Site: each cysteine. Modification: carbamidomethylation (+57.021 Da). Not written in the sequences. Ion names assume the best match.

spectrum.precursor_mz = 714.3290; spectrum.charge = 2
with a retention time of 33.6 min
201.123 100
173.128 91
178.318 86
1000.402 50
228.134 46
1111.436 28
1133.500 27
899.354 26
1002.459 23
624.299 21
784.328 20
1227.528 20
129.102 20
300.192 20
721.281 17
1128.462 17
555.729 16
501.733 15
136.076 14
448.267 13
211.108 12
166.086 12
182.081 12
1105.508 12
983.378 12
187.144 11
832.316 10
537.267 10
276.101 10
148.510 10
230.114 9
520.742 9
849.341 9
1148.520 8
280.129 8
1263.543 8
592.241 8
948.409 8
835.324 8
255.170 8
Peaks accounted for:
y1	166.086
a2	173.128
b2	201.123
int VQ	228.134
int QT	230.114
y2	280.129
b3	300.192
b9-NH3^2	501.733
y4	537.267
y9-H2O^2	555.729
y5	624.299
y6	784.328
y7	899.354
y8-NH3	983.378
y8	1000.402
b9-NH3	1002.459
y9-NH3	1111.436
y9	1128.462
b10	1148.520
y10	1227.528
Shortlist: {"SIVQTN[Deamidated]CSKENF": "99%"}
Molecular formula: C59H94N16O23S
Calculated mass: 1426.6398 Da
Share of listed intensity explained: 64%
Bonds covered: 9 of 11
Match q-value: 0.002
Precursor neutral mass: 1426.643 Da

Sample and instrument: Organism(s): Homo sapiens. Recorded for this sample: method: Orbitrap Fusion Lumos, chymotrypsin digest, EThcD. Protease for the digest: chymotrypsin. Fragmentation used: HCD.